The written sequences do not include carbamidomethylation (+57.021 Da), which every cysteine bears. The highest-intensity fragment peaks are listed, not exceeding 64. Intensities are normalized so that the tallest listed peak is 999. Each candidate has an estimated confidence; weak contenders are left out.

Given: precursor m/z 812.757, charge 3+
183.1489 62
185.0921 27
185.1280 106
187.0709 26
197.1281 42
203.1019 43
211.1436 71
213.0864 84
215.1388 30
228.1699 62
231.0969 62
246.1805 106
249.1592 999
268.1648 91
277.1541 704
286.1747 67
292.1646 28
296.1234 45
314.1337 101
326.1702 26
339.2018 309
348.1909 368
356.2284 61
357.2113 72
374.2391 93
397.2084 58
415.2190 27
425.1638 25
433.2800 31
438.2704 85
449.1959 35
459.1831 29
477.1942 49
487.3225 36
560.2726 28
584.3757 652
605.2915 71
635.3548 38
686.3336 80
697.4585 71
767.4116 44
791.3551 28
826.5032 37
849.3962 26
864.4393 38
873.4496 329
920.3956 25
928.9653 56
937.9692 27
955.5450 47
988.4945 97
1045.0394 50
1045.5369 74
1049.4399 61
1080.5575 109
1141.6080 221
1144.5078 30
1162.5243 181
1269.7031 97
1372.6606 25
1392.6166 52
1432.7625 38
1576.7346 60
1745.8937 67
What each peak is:
* 246.1805 = y2+
* 374.2391 = y3+
* 487.3225 = y4+
* 584.3757 = y5+
* 697.4585 = y6+
* 826.5032 = y7+
* 955.5450 = y8+
* 1141.6080 = y10+
* 1269.7031 = y11+
* 635.3548 = y11++
* 1432.7625 = y12+
* 767.4116 = y13++
* 1745.8937 = y15+
* 873.4496 = y15++
* 937.9692 = y16++
* 988.4945 = y17++
* 1045.0394 = y18++
* 1080.5575 = y19++
* 277.1541 = b2+
* 348.1909 = b3+
* 228.1699 = y2-H2O+
* 356.2284 = y3-H2O+
* 357.2113 = y3-NH3+
* 864.4393 = y15-H2O++
* 928.9653 = y16-H2O++
* 249.1592 = a2+
* 183.1489 = int(IP-CO)
* 185.0921 = int(PD-CO)
* 185.1280 = int(LA)
* 187.0709 = int(GE)
* 197.1281 = int(LT-H2O)
* 203.1019 = int(TE-CO)
* 211.1436 = int(IP)
* 213.0864 = int(PD)
* 215.1388 = int(LT)
* 231.0969 = int(TE)
* 268.1648 = int(ALT-H2O)
* 286.1747 = int(ALT)
* 292.1646 = int(YK)
* 296.1234 = int(PDT-H2O)
* 314.1337 = int(PDT)
* 339.2018 = int(PLQ)
* 415.2190 = int(ALTE)
* 438.2704 = int(PLQV)
* 477.1942 = int(PDTY)
* 605.2915 = int(PDTYK)
* 1045.5369 = y18++ 13C
Possible sequences:
1) YLALTEPDTYKGEEEIPLQVK: confident, 99%
Modified residues: none | Theoretical neutral mass: 2435.2472 Da | Explained intensity: 88% | Bonds covered: 16 of 20 | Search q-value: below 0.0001 | Protein's organism: Phaeodactylum tricornutum | Neutral mass: 2435.249 Da | Order taken from the database: Y1-L2, P7-D8, G12-E13, V20-K21

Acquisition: The sample under study is from Phaeodactylum tricornutum. Experimental condition: material: cells. The protease here was trypsin. Data acquired on Q Exactive Plus.